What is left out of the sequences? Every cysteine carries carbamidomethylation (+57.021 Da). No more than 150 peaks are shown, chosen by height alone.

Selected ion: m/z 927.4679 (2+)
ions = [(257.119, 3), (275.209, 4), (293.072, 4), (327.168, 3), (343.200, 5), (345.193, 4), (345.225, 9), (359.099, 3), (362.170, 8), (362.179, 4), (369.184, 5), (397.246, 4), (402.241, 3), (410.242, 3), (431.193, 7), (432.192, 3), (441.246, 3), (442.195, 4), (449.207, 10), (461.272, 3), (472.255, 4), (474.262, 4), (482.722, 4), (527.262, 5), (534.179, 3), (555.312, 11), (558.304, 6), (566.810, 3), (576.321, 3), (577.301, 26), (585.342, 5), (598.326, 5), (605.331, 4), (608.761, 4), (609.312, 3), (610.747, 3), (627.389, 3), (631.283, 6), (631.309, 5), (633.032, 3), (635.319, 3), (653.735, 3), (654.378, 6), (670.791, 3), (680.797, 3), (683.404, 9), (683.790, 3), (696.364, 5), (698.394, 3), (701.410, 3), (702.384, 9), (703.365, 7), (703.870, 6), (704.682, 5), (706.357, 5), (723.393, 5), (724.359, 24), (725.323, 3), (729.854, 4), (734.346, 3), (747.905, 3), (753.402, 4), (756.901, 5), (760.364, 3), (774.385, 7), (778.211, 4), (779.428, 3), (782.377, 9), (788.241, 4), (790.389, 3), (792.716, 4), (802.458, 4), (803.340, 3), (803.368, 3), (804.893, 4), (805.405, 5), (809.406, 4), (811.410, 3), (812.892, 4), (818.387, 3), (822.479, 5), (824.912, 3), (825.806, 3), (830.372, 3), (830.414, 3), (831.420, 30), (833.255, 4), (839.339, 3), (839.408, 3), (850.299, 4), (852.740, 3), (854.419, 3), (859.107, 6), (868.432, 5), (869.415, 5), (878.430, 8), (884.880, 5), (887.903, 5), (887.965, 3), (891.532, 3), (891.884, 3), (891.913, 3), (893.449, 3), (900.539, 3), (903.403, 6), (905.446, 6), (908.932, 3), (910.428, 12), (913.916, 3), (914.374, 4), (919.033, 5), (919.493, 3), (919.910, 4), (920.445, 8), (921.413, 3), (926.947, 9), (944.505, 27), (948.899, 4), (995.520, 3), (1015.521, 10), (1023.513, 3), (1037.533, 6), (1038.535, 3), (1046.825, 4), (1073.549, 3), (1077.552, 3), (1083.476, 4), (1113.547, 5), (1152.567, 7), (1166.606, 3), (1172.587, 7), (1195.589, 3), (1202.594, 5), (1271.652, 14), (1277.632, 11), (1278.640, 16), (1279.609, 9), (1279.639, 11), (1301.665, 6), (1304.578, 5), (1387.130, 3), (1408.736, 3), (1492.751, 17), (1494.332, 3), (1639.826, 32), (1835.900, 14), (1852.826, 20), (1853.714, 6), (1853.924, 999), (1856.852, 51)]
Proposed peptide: VDFSKFGEIEEVELGR
Match probability: 90%
Mods: none | Calculated mass: 1852.9207 Da | Mass error: +0.3 ppm | Share of listed intensity explained: 69% | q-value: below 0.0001 | Protein match: Dihydrolipoyllysine-residue acetyltransferase component of pyruvate dehydrogenase complex (aceF, P06959) | Position in protein: 392-407 | Species: Escherichia coli | Precursor neutral mass: 1852.921 Da | Order taken from the database: V1-D2, E11-V12, L14-R16
Assignments: 345.23: y3 +LGR, 474.26: y4 +E, 702.38: y6 +EV, 831.42: y7 +E, 944.51: y8 +I, 1073.55: y9 +E, 1277.63: y11 +FG, 703.37: y12^2 +K, 1492.75: y13 +S, 1639.83: y14 +F, 362.17: b3 +VDF, 449.21: b4 +S, 577.30: b5 +K, 724.36: b6 +F, 910.43: b8 +GE, 1023.51: b9 +I, 1152.57: b10 +E, 1113.55: y10-NH3, 811.41: y14-H2O^2, 869.42: y15-NH3^2, 431.19: b4-H2O, 706.36: b6-H2O, 696.36: a6, 995.52: a9, 1853.92: parent, 703.87: y12^2 M+1, 1278.64: y11 M+1, 1279.64: y11 M+2

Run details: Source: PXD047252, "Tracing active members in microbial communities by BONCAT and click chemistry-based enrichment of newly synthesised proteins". Species in the dataset: Saccharomyces cerevisiae and Escherichia coli str. K-12 substr. W3110. Conditions of this sample: extract: newly synthesised protein eluate (amino acid-blocked streptavidin beads). Enzyme used for proteolysis: trypsin. The instrument used was Bruker Daltonics timsTOF series.